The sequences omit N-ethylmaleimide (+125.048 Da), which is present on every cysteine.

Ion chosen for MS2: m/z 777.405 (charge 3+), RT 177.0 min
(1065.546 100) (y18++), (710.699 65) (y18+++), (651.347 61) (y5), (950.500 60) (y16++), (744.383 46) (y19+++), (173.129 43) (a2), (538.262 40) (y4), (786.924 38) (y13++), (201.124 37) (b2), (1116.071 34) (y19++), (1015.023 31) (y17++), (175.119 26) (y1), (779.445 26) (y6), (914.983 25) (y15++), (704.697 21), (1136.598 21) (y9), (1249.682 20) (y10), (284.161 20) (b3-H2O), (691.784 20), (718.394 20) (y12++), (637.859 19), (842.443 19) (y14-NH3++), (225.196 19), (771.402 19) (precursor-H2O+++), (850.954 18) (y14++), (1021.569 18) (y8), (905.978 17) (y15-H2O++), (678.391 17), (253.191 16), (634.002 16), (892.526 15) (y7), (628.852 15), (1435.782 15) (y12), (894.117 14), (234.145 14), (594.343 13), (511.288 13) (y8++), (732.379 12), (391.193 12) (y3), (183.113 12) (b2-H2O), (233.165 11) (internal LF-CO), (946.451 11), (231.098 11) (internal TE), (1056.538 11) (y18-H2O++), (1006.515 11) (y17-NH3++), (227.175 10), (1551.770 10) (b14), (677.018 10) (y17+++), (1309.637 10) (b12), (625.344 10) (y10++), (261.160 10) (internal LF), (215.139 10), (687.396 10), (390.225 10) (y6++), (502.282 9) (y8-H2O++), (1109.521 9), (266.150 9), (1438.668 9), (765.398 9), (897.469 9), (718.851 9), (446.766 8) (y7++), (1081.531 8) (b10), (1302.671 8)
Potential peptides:
1. VTTEAQQHSVLDELKLFSER [firm]
PTMs: none; Chemical formula: C101H164N28O35; Intensity explained: 77%; Bonds covered: 17 of 19; Precursor neutral mass: 2329.193 Da; Order not shown by the fragments: S9-V10, S18-E19

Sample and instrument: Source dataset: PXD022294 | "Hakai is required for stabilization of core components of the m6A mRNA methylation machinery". Organism(s): Drosophila melanogaster. The protein sample was treated with trypsin for digestion. Acquisition: HCD on Q Exactive Plus.